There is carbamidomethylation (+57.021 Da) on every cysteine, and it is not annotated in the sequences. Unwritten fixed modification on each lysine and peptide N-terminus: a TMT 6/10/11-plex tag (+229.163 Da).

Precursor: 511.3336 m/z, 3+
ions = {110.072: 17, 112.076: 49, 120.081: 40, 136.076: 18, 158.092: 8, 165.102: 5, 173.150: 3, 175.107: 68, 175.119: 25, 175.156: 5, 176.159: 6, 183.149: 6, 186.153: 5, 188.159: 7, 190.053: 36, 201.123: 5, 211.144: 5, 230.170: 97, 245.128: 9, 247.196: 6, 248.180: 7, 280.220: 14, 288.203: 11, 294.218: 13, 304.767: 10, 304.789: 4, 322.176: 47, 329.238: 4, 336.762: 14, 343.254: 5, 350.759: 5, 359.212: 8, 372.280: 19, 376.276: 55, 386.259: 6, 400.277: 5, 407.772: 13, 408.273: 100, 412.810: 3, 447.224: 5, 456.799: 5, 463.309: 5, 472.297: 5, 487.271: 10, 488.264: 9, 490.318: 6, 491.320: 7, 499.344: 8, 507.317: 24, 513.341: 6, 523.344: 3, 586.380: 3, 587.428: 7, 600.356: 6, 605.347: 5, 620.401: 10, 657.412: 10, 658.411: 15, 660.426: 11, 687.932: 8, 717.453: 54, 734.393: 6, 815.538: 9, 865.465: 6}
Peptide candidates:
1. IDKPMLK [60%]
Annotated peaks: 376.276 -> y1, 620.401 -> y3, 717.453 -> y4, 343.254 -> b1, 815.538 -> b3, 408.273 -> b3++, 456.799 -> b4++, 230.170 -> whole tag

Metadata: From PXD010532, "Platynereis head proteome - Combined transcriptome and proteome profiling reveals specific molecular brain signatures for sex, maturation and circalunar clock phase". The sample material stems from Platynereis dumerilii. Recorded for this sample: material: head; time: immature; mixed in run: new moon and free-running full moon, immature heads. Peptides were produced with trypsin as the protease. The mass spectrometer used was Q Exactive, with HCD as the fragmentation method.